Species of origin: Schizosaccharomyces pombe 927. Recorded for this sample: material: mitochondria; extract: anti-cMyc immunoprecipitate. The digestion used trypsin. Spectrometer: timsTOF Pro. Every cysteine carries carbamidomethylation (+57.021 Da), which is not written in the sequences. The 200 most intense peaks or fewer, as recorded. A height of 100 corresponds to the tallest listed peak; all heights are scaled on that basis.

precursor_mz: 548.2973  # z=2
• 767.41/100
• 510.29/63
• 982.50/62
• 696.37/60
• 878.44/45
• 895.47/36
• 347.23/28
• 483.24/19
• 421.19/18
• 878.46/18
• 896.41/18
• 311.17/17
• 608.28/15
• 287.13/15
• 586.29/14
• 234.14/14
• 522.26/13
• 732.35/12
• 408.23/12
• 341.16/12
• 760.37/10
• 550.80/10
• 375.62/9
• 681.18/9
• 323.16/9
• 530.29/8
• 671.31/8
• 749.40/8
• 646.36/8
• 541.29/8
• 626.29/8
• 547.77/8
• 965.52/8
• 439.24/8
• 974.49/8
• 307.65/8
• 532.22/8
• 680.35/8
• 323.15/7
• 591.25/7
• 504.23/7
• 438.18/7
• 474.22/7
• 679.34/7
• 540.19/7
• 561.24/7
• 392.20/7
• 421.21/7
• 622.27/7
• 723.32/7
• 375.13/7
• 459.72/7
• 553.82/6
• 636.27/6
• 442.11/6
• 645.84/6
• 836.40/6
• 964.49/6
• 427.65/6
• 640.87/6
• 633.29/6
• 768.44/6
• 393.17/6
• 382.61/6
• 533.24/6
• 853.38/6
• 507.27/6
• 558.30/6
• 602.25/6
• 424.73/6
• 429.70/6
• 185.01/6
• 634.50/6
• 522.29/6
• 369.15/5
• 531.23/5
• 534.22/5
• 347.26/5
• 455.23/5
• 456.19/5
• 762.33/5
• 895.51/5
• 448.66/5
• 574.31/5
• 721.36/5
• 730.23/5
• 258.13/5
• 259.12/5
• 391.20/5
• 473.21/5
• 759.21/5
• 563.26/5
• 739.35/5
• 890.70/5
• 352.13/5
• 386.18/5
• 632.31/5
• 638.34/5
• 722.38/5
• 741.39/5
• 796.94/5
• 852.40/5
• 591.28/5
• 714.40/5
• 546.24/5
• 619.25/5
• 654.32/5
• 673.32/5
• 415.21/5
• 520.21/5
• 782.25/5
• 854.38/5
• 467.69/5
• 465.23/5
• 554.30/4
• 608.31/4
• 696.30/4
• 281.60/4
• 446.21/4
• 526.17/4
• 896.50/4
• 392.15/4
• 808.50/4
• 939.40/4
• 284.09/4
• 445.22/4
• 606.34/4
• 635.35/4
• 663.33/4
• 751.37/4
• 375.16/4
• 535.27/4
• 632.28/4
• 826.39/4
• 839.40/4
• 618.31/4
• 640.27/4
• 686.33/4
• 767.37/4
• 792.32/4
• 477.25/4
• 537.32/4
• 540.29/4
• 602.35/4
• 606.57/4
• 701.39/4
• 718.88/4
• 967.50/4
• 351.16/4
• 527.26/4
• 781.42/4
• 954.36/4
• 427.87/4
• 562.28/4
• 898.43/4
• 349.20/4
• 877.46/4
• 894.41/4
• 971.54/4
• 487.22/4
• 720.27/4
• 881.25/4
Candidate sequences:
  LSQAWYISK 0.99
Chemical formula: C52H78N12O14
Bonds covered: 7 of 8
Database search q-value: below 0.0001
Source protein: Inositol phosphosphingolipids phospholipase C (css1, O74369)
Residues: 154-162
Protein's organism: Schizosaccharomyces pombe
Observed mass: 1094.580 Da
Order not fixed by the main ion series: S8-K9
Peak labels: 234.14 = y2 | 347.23 = y3 | 510.29 = y4 | 696.37 = y5 | 767.41 = y6 | 895.47 = y7 | 982.50 = y8 | 586.29 = b5 | 679.34 = y5-NH3 | 749.40 = y6-H2O | 877.46 = y7-H2O | 878.44 = y7-NH3 | 964.49 = y8-H2O | 483.24 = y8-NH3++ | 311.17 = b3-H2O | 558.30 = a5 | 287.13 = int(SQA) | 386.18 = int(QAW) | 421.19 = int(AWY) | 473.21 = int(SQAW)